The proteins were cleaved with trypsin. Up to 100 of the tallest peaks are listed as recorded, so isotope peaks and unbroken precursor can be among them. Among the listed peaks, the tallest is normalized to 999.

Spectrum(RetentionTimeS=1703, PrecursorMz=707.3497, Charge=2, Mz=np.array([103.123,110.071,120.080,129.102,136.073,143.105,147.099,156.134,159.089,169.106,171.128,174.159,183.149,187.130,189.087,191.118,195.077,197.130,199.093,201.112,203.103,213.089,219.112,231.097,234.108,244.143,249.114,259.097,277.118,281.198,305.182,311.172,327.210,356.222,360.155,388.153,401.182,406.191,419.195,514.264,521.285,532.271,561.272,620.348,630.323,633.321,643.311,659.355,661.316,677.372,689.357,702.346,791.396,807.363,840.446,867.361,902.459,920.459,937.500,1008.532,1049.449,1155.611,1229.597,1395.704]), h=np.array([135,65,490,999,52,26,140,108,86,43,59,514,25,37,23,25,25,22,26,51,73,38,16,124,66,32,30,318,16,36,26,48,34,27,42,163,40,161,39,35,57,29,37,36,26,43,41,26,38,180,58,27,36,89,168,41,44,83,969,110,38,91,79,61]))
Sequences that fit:
#1 EEFAPYGTITSAK (99%)
Formula: C64H96N14O22
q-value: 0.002
Precursor neutral mass: 1412.685 Da
Order not fixed by the main ion series: G7-T10, S11-K13
Peak annotations:
Imm-F: 120.08
y1-H2O: 129.10
Imm-Y: 136.07
internal-TS: 189.09
internal-FA-CO: 191.12
internal-FA: 219.11
a2: 231.10
b2: 259.10
internal-EF: 277.12
y3: 305.18
b3-H2O: 388.15
internal-PYGT: 419.20
internal-PYGTIT: 633.32
y7: 677.37
y8: 840.45
y9-NH3: 920.46
y9: 937.50
y10: 1008.53
y11: 1155.61